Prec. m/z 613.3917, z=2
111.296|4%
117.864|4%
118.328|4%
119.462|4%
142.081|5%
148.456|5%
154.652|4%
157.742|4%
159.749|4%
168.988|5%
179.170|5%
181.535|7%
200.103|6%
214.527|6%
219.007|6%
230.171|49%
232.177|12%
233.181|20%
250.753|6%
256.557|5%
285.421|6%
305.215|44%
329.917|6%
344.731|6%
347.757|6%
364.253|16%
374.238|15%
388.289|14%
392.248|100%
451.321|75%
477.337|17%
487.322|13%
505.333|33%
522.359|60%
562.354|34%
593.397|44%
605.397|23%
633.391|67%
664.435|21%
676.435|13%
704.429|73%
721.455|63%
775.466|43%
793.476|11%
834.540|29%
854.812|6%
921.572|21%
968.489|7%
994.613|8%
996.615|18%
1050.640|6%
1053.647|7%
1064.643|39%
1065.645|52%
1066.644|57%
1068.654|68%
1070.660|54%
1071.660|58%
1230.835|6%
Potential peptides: {"[TMTpro]-SIGAAAK[TMTpro]": "confident"}
Chemical formula: C42[13C]14H98N10[15N]4O15; Monoisotopic mass: 1224.7687 Da; Intensity explained: 55%; Source protein: Heat shock 70 kDa protein 4 (Hspa4, Q61316)
Annotated peaks: y(1) +K[TMTpro] (451.321); y(2) +A (522.359); y(3) +A (593.397); y(4) +A (664.435); y(5) +G (721.455); y(6) +I (834.540); b(1) +[TMTpro]-S (392.248); b(2) +I (505.333); b(3) +G (562.354); b(4) +A (633.391); b(5) +A (704.429); b(6) +A (775.466); b(2)-H2O (487.322); a(1) (364.253); a(2) (477.337); a(4) (605.397); a(5) (676.435); int(GAA) (200.103); tag ion (305.215)

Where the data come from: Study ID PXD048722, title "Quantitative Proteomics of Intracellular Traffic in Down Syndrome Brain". Source species: Mus musculus. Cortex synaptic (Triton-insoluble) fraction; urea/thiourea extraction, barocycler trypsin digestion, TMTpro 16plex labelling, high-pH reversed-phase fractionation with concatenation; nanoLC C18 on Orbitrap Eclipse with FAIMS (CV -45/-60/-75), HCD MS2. Experimental condition: strain: Ts65Dn x B6C3F1 offspring; material: cerebral cortex synaptic fraction; extract: Triton-insoluble synaptic fraction. The peptides result from digestion with trypsin.